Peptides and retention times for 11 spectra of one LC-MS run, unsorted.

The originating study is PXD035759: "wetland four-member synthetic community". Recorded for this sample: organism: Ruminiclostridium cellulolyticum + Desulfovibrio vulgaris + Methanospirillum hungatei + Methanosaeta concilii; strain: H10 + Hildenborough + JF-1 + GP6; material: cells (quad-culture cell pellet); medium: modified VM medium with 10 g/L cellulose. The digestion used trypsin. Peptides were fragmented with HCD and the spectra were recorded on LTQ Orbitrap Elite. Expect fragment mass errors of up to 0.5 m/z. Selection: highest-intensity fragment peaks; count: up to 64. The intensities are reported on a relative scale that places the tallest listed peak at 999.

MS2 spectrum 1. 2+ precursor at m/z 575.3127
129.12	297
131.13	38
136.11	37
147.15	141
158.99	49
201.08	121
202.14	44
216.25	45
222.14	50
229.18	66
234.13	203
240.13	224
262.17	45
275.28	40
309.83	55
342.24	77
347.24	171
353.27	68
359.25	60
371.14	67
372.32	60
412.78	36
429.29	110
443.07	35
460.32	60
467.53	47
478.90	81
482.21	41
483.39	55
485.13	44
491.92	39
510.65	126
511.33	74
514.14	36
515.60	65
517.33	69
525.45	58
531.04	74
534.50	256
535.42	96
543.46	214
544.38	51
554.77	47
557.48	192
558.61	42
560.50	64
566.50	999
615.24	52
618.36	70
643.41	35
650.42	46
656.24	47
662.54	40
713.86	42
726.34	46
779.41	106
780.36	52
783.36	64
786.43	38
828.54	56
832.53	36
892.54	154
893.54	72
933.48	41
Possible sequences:
1. EKIEDM(ox)IKK [99%]
Labelled peaks: precursor-H2O²⁺ = 566.50, y1-H2O = 129.12, b2-H2O = 240.13, y7 = 892.54, y1 = 147.15, y6 = 779.41, y7 13C = 893.54, y4-H2O = 517.33, b3-H2O = 353.27, y6 13C = 780.36, b5 = 615.24, y5 = 650.42, b4-H2O = 482.21, y2 = 275.28
Eluted at 12.5 min

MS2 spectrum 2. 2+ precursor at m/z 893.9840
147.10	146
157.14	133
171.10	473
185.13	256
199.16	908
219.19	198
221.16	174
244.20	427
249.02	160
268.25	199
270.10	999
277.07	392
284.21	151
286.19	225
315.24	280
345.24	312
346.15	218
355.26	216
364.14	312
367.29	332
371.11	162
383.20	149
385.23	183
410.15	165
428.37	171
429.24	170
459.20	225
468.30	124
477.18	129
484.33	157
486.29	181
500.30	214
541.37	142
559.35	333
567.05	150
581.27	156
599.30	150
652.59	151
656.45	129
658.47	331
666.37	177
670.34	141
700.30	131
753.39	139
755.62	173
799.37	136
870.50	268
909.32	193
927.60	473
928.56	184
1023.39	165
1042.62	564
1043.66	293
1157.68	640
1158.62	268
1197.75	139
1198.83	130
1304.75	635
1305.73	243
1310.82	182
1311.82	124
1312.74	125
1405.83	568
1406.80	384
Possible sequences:
1. M(ox)ESIINDNVTLILPAK [98%]
Labelled peaks: b2 = 277.07, b3 = 364.14, y3 = 315.24, b4-H2O = 459.20, y12 = 1310.82, y7 = 755.62, y4 = 428.37, a2 = 249.02, y11²⁺ = 599.30, y1 = 147.10, y5 = 541.37, y11 = 1197.75, y11 13C = 1198.83, b4 = 477.18, y12 13C = 1311.82
Eluted at 49.3 min

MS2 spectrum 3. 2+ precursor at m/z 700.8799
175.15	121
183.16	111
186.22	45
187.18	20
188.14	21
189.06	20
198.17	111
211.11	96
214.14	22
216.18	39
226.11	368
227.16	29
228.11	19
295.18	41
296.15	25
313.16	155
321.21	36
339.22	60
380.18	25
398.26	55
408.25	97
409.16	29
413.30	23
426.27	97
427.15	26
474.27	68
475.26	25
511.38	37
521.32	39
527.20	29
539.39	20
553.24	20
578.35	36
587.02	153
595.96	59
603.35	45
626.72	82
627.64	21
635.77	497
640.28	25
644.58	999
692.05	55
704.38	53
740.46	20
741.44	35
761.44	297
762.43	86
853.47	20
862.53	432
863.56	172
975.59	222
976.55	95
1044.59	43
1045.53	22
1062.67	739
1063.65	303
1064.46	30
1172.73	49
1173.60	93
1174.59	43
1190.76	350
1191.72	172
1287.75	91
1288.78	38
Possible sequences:
1. IPQSLTGTEWIR [99%]
Labelled peaks: y11²⁺ = 644.58, y9 = 1062.67, y7 = 862.53, y10 = 1190.76, y9 13C = 1063.65, y6 = 761.44, y8 = 975.59, y7 13C = 863.56, y10 13C = 1191.72, y10-H2O²⁺ = 587.02, y1 = 175.15, a2 = 183.16, b4-H2O = 408.25, b4 = 426.27, b2 = 211.11, y8 13C = 976.55, y10-NH3 = 1173.60, y11 = 1287.75, y6 13C = 762.43, y3 = 474.27, b3 = 339.22, y10²⁺ = 595.96, a4 = 398.26, precursor-H2O²⁺ = 692.05, y5 = 704.38, y10-H2O = 1172.73, y4 = 603.35, y10-NH3 13C = 1174.59, y9-H2O = 1044.59, b5-H2O = 521.32, y11 13C = 1288.78, a5 = 511.38, b3-H2O = 321.21, b4 13C = 427.15, b6 = 640.28, y3 13C = 475.26, b5 = 539.39
Eluted at 39.3 min

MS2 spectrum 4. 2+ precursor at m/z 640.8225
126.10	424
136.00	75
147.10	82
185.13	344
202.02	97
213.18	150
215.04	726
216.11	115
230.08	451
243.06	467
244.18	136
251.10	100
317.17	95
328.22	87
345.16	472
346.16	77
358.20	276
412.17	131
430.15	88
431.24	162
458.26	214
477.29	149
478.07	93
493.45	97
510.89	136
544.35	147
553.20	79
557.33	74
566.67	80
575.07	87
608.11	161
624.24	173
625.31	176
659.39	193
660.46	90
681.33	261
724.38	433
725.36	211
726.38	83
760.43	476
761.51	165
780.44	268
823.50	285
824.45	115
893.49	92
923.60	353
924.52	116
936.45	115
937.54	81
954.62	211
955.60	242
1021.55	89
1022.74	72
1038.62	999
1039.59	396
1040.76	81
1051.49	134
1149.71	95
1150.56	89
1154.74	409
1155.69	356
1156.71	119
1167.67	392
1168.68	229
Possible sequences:
1. IEDYTDINGIK [99%]
Labelled peaks: y9 = 1038.62, a2 = 215.04, y7 = 760.43, b2 = 243.06, y9 13C = 1039.59, y10 = 1167.67, y8 = 923.60, b3 = 358.20, y10 13C = 1168.68, y6 = 659.39, y7 13C = 761.51, y4 = 431.24, y5 = 544.35, y8 13C = 924.52, y3 = 317.17, y6 13C = 660.46, b9 = 1021.55, y1 = 147.10, Imm-Y = 136.00, b9 13C = 1022.74
Eluted at 28.9 min

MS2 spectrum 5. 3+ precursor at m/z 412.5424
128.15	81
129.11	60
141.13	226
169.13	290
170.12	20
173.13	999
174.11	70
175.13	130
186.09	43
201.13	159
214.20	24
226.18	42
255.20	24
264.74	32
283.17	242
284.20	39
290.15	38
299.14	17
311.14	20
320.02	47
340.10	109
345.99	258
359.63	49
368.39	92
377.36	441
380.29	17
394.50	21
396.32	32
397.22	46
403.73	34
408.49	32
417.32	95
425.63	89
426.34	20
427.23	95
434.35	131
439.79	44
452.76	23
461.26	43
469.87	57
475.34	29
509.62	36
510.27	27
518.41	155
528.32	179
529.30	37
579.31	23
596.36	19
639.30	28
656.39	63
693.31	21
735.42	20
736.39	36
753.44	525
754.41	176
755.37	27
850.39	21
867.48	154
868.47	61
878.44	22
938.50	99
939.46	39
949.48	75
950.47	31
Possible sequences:
1. TVPANPQTHDR [99%]
Labelled peaks: a2 = 173.13, y6 = 753.44, y6²⁺ = 377.36, y9³⁺ or b7-H2O²⁺ = 345.99, y4 = 528.32, y6 13C = 754.41, b2 = 201.13, y9²⁺ = 518.41, y7 = 867.48, y7²⁺ = 434.35, y1 = 175.13, y8 = 938.50, y3 = 427.23, y6-H2O²⁺ = 368.39, y5 = 656.39, y7 13C = 868.47, y8²⁺ = 469.87, y8 13C = 939.46, y4 13C = 529.30, y6-NH3 = 736.39, y4²⁺ = 264.74, y5-NH3 = 639.30, y4-H2O = 510.27, y7-NH3 = 850.39, y6-H2O = 735.42
Eluted at 8.8 min

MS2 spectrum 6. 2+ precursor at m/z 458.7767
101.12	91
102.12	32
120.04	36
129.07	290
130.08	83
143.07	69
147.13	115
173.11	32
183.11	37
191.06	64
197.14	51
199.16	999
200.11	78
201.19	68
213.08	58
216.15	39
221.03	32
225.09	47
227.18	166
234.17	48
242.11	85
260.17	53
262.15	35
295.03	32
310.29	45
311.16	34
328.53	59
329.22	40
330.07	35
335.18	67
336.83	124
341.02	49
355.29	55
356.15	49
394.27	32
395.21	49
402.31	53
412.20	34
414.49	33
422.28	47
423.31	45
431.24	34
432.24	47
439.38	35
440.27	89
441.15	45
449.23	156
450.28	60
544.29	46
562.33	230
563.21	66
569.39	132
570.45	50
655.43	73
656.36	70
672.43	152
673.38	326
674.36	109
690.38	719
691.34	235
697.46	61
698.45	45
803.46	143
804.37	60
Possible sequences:
1. LIQLNTSK [99%]
Labelled peaks: a2 = 199.16, y6 = 690.38, y6-NH3 = 673.38, y1-H2O = 129.07, y6 13C = 691.34, y5 = 562.33, b2 = 227.18, y4 = 449.23, y6-H2O = 672.43, y7 = 803.46, y6-H2O²⁺ = 336.83, y1 = 147.13, y6-NH3 13C = 674.36, a6 = 655.43, y3 = 335.18, y5 13C = 563.21, y7 13C = 804.37, b3 = 355.29, y2 = 234.17, y4-NH3 = 432.24, y5-H2O = 544.29, y4-H2O = 431.24
Eluted at 16.9 min

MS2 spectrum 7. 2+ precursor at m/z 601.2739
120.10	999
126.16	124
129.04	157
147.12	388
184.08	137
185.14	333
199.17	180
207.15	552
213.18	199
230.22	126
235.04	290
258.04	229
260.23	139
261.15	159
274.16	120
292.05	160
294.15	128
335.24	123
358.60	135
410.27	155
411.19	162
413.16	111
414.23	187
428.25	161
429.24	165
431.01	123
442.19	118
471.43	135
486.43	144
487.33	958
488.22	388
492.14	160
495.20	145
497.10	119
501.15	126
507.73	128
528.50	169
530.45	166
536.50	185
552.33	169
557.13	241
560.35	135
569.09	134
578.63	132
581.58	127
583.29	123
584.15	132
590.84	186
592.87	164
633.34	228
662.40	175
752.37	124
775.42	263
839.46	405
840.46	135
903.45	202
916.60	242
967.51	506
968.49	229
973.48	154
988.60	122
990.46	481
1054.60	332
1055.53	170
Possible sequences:
1. FSGASDTEIM(ox)K [99%]
Labelled peaks: a2 = 207.15, y9 = 967.51, y7 = 839.46, y1 = 147.12, y10 = 1054.60, b2 = 235.04, y9 13C = 968.49, y4 = 536.50, b3 = 292.05, y7 13C = 840.46, y2 = 294.15, y6 = 752.37, a4 = 335.24, b3-H2O = 274.16
Eluted at 15.0 min

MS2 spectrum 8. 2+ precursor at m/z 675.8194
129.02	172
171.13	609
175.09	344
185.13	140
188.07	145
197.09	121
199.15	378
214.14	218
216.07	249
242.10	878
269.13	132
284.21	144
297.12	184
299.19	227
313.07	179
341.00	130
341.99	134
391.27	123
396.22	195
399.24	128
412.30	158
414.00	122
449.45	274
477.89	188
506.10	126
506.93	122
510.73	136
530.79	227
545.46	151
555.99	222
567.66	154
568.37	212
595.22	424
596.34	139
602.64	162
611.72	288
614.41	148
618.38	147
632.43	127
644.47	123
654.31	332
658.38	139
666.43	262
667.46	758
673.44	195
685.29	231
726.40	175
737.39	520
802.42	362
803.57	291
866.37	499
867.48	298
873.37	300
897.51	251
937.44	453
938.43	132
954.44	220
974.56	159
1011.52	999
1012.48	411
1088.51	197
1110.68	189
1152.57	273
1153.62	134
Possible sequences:
1. VVNTAEAAGM(ox)SER [99%]
Labelled peaks: a2 = 171.13, y7 = 737.39, y8 = 866.37, y9 = 937.44, y5 = 595.22, b2 = 199.15, y1 = 175.09, y8 13C = 867.48, y11 = 1152.57, y6 = 666.43, b7 = 685.29, b4-H2O = 396.22, b3 = 313.07, b6 = 614.41, y11 13C = 1153.62, y9 13C = 938.43, y3 = 391.27
Eluted at 11.4 min

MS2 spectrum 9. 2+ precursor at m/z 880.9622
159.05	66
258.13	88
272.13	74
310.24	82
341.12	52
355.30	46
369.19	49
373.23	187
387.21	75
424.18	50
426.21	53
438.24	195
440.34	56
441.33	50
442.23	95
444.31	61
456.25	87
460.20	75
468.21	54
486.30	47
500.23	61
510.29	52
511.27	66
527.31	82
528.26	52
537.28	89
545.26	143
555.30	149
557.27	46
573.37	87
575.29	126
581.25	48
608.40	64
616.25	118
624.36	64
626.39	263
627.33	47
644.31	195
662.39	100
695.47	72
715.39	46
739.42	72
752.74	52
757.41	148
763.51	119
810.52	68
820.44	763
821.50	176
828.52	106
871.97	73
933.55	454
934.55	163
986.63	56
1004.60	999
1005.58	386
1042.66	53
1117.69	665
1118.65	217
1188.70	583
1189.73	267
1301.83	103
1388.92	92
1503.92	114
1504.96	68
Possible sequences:
1. TGVDSLAIAIGTSHGAYK [99%]
Labelled peaks: y10 = 1004.60, y8 = 820.44, y11 = 1117.69, y12 = 1188.70, y9 = 933.55, y10 13C = 1005.58, y12 13C = 1189.73, b7-H2O = 626.39, y11 13C = 1118.65, y4 = 438.24, b7 = 644.31, b4 = 373.23, y8 13C = 821.50, y9 13C = 934.55, b6-H2O = 555.30, b8 = 757.41, a6 = 545.26, y5 = 575.29, y7 = 763.51, y15 = 1503.92, b9 = 828.52, y13 = 1301.83, y6 = 662.39, b5-H2O = 442.23, y14 = 1388.92, b3 = 258.13, b6 = 573.37, y2 = 310.24, b5 = 460.20, precursor-H2O²⁺ = 871.97, b8-H2O = 739.42, b9-H2O = 810.52, y15 13C = 1504.96, b2 = 159.05, y10-H2O = 986.63, b4-H2O = 355.30, y5-H2O = 557.27
Eluted at 38.9 min

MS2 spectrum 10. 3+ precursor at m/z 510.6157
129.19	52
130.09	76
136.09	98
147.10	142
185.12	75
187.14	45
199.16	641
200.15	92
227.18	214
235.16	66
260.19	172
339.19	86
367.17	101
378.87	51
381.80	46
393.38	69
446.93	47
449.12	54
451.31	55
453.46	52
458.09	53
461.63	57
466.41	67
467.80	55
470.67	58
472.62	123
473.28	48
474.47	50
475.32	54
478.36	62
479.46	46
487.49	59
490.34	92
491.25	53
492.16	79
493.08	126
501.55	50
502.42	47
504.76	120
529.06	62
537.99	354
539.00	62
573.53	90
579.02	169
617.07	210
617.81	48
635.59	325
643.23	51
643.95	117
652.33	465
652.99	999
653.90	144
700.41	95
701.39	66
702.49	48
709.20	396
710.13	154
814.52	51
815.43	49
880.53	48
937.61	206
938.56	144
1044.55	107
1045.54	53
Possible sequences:
1. IIASAHGYNITELK [99%]
Labelled peaks: a2 = 199.16, y12²⁺ = 652.33, y13²⁺ = 709.20, y9²⁺ = 537.99, b12²⁺ = 635.59, b2 = 227.18, y11²⁺ = 617.07, y8 = 937.61, y2 = 260.19, y8 13C = 938.56, y1 = 147.10, precursor-H2O³⁺ = 504.76, b4-H2O = 367.17, Imm-Y = 136.09, y4 = 490.34, y10²⁺ = 573.53, y1-NH3 = 130.09, y1-H2O = 129.19, y7 = 880.53
Eluted at 30.1 min

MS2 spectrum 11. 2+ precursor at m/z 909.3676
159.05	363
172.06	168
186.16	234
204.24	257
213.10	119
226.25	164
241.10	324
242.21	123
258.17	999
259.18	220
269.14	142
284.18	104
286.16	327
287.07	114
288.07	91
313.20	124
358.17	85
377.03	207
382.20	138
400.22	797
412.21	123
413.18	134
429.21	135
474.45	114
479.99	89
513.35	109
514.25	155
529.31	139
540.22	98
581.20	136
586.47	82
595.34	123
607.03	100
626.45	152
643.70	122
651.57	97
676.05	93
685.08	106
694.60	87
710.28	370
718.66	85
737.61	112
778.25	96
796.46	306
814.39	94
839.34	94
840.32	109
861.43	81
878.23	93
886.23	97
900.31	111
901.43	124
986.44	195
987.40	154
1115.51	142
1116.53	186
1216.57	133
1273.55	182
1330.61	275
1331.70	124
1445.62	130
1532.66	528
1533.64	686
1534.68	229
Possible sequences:
1. WVSDGGTEFEMSDSDR [99%]
Labelled peaks: a2 = 258.17, y14 = 1532.66, y6 = 710.28, b2 = 286.16, y12 = 1330.61, y8 = 986.44, y11 = 1273.55, y8 13C = 987.40, y9 = 1115.51, y10 = 1216.57, y13 = 1445.62, y12 13C = 1331.70, precursor-H2O²⁺ = 900.31, b8-H2O = 814.39, y7 = 839.34
Eluted at 33.8 min